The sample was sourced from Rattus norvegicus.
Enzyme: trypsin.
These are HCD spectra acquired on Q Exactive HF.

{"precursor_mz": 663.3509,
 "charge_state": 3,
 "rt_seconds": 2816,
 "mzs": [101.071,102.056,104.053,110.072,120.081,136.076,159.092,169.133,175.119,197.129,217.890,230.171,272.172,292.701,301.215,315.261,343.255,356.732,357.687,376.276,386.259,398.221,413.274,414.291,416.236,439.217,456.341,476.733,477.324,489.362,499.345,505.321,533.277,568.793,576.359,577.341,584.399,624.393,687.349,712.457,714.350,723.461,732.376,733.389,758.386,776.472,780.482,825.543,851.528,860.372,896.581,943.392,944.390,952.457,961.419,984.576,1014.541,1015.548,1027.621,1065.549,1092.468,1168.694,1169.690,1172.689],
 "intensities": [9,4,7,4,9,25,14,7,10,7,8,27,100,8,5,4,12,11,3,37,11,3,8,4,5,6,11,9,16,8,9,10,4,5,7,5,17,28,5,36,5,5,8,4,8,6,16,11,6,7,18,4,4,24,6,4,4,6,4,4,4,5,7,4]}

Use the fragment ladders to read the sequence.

Precursor neutral mass is 1987.031 Da (m/z 663.3509, charge state 3+).

From a start of water plus a proton (19.018), the y ions read from the C-terminal end:
y1 175.119: +156.101 = R
y2 272.172: +97.053 = P
y 860.372: +588.200 = unidentified residues
y 961.419: +101.047 = T
y 1092.468: +131.049 = M
MH+ - last y ion: 895.57 = unidentified residues

b series | from N-terminus | start H+ (1.007):
b1 343.255: +342.248 = L/I with the terminal +229.16
b2 456.341: +113.086 = L/I
b3 584.399: +128.058 = Q
b4 712.457: +128.058 = Q
b5 825.543: +113.086 = L/I
b6 896.581: +71.038 = A
b7 1027.621: +131.040 = M

Together the steps give [+229.1629]-LLQQLAMT[588.200 Da]PR, with each open stretch written as its mass. L is written for L/I.

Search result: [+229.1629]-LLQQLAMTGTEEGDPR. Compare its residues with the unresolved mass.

GTEEGD weighs 588.203, for the gap of 588.200.
The whole peptide comes to 1987.025 Da, against 1987.031 measured.

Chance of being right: 99%
Marked peaks:
101.071  imm(Q)
102.056  imm(E)
104.053  imm(M)
175.119  y(1)+
230.171  tag ion
272.172  y(2)+
315.261  a(1)+
343.255  b(1)+
456.341  b(2)+
584.399  b(3)+
712.457  b(4)+
825.543  b(5)+
860.372  y(8)+
896.581  b(6)+
944.390  y(9)-NH3+
961.419  y(9)+
1027.621  b(7)+
1092.468  y(10)+